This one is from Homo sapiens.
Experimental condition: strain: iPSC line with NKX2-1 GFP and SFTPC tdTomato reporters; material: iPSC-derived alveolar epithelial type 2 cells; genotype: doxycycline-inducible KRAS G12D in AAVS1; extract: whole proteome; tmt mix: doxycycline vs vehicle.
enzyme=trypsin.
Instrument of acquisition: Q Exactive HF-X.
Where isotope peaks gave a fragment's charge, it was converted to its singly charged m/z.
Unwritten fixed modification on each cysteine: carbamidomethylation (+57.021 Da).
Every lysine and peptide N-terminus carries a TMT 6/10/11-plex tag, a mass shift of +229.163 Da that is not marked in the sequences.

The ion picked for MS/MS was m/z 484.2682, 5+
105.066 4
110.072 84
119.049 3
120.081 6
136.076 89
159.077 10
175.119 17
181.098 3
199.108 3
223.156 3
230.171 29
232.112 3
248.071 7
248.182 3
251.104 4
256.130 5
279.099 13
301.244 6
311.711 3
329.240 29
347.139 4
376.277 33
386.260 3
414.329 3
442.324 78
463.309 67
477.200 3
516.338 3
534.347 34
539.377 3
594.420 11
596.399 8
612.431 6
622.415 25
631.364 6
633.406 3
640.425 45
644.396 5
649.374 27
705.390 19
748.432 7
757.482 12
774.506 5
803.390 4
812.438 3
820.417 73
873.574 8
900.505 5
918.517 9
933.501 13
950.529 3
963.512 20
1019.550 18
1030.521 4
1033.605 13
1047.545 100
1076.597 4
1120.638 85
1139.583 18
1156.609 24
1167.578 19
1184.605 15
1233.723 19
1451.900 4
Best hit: RFGDDLNHISCVIKER
P(correct): 0.99
Mods: only the fixed ones
Elemental formula: C99[13C]8H175N29[15N]2O30S
Backbone bonds with an ion: 10 of 15
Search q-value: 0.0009
Protein match: BPTF-associated chromatin complex component 1 (BACC1, Q8IXM2)
Location: 56-71
Observed mass: 2416.305 Da
Residues whose order the peaks leave open: R1-D4, I13-E15
Peak annotations: imm H 110.072, imm F 120.081, y1 175.119, cleaved tag 230.171, internal SC 248.071, internal SCV 347.139, y3-NH3 644.396, b4 705.390, y4-NH3 757.482, y4 774.506, b5-NH3 803.390, b5 820.417, y5 873.574, b6 933.501, a7 1019.550, b7-NH3 1030.521, y6 1033.605, b7 1047.545, y7 1120.638, a8 1156.609, b8-NH3 1167.578, b8 1184.605, y8 1233.723